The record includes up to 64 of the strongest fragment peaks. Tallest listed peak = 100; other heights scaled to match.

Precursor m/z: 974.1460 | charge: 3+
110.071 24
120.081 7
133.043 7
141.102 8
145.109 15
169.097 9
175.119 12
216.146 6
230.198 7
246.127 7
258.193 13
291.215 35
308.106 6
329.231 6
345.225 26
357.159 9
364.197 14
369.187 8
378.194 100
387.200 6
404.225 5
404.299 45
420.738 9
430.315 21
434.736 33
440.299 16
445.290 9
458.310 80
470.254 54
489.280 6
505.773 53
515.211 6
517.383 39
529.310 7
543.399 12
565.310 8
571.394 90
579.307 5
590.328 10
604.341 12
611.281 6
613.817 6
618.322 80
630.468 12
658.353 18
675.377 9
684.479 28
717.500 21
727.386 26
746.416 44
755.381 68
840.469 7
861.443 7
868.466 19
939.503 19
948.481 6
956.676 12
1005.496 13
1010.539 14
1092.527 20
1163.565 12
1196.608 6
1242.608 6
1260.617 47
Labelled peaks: 175.119 y1 | 404.225 y3 | 604.341 y5 | 675.377 y6 | 746.416 y7 | 861.443 y8 | 948.481 y9 | 1005.496 y10 | 1092.527 y11 | 1163.565 y12 | 1260.617 y13 | 258.193 b1 | 345.225 b2 | 489.280 b4 | 618.322 b5 | 755.381 b6 | 378.194 b6++ | 868.466 b7 | 434.736 b7++ | 939.503 b8 | 470.254 b8++ | 1010.539 b9 | 505.773 b9++ | 579.307 b10++ | 387.200 y3-NH3 | 658.353 y6-NH3 | 1242.608 y13-H2O | 369.187 b6-H2O++ | 230.198 a1 | 590.328 a5 | 727.386 a6 | 840.469 a7 | 141.102 int. PA-CO | 169.097 int. PA | 308.106 int. FC[+57.0215] | 515.211 int. PASGSD | 110.071 Imm-H | 120.081 Imm-F | 133.043 Imm-C(cam) | 145.109 cleaved tag
Assignment: [+144.1021]-LSSGEHIAAFC[+57.0215]LTEPASGSDAASIQTR - secure
Elemental formula: C120[13C]3H198N35[15N]O44S
Theoretical neutral mass: 2919.4154 Da
Share of listed intensity explained: 63%
Bonds covered: 20 of 26
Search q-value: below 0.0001
Measured neutral mass: 2919.416 Da
Order not fixed by the main ion series: S3-G4, C11-E14, S23-I24, Q25-T26

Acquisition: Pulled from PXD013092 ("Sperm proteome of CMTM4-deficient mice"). Taxon: Mus musculus. Sample conditions: material: sperm; itraq mix: Cmtm4 knockout and wild type. Proteins were digested with trypsin. Analysis was carried out on Q Exactive.